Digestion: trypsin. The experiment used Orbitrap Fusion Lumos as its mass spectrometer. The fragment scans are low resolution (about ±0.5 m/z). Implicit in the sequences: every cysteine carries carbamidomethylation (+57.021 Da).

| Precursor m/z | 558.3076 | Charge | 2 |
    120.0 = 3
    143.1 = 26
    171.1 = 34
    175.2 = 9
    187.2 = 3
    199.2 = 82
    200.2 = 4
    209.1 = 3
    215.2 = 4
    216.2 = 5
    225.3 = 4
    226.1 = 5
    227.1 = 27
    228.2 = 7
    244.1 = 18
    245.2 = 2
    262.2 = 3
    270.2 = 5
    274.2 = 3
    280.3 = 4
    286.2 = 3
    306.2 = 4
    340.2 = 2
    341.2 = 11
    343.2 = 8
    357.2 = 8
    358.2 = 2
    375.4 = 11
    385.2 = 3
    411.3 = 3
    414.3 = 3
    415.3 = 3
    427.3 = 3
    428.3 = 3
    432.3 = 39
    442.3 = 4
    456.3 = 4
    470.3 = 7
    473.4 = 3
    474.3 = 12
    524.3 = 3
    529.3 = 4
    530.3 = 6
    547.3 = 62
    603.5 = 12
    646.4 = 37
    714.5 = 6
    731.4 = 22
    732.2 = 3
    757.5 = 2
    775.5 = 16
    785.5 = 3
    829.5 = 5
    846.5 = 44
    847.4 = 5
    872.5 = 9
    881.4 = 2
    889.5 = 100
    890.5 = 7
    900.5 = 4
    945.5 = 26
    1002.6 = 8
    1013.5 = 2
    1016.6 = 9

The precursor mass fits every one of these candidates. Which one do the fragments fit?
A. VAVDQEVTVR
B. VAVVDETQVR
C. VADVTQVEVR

The answer is A.

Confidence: very strong
Peak identities: a2 = 143.1 | b2 = 171.1 | y1 = 175.2 | b3 = 270.2 | y2 = 274.2 | y3 = 375.4 | b4 = 385.2 | y4-H2O = 456.3 | y8^2 = 473.4 | y4 = 474.3 | y5 = 603.5 | y6 = 731.4 | y6 13C = 732.2 | y7 = 846.5 | y7 13C = 847.4 | y8 = 945.5 | y9 = 1016.6